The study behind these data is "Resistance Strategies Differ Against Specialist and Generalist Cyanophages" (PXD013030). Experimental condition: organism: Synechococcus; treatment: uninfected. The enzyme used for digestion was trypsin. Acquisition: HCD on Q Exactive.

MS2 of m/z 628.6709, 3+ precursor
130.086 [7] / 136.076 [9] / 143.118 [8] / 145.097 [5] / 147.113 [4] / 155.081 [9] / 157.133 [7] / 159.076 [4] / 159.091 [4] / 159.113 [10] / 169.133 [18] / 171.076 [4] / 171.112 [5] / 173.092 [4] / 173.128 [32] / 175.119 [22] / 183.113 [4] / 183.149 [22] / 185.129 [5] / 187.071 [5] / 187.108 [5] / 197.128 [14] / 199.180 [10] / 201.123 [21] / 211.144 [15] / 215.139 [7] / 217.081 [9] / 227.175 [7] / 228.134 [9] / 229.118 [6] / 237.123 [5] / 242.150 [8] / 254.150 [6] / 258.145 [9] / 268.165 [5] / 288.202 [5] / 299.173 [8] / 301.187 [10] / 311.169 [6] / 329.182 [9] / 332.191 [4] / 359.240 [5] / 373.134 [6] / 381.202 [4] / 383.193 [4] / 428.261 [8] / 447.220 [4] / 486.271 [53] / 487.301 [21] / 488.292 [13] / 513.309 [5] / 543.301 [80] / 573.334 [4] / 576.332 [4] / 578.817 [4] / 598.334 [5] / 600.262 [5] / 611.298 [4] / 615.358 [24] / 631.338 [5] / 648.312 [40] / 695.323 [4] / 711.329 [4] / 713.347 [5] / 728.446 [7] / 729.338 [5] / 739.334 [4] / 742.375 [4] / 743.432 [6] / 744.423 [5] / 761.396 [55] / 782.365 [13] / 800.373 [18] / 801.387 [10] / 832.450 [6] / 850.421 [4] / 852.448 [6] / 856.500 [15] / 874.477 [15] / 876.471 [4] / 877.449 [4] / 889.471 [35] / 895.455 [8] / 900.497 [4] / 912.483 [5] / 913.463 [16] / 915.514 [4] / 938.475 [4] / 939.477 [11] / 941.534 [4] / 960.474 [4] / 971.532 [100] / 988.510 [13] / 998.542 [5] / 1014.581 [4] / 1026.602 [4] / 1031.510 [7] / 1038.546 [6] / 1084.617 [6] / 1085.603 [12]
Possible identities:
1. SLGAVGDEALPILC[+57.0215]EALR (prob. 0.99)
Modifications: carbamidomethylation on C14; Elemental formula: C81H138N22O27S; Mass error: +4.6 ppm; Intensity explained: 51%; Bond coverage: 12 of 17; Neutral mass: 1882.991 Da
Fragment matches: 143.118 = int. LG-CO | 157.133 = int. AL-CO | 171.112 = int. LG | 173.128 = a2 | 175.119 = y1 | 183.113 = b2-H2O | 183.149 = int. LP-CO | 185.129 = int. AL | 199.180 = int. IL-CO | 201.123 = b2 | 211.144 = int. LP | 227.175 = int. IL | 228.134 = int. GAV | 242.150 = int. LGA | 258.145 = b3 | 288.202 = y2 | 301.187 = a4 | 311.169 = b4-H2O | 329.182 = b4 | 359.240 = y3 | 373.134 = int. GDEA | 381.202 = y6(2+) | 486.271 = y8(2+) | 648.312 = y5 | 711.329 = b8-H2O | 729.338 = b8 | 761.396 = y6 | 782.365 = b9-H2O | 800.373 = b9 | 874.477 = y7 | 895.455 = b10-H2O | 913.463 = b10 | 971.532 = y8 | 1084.617 = y9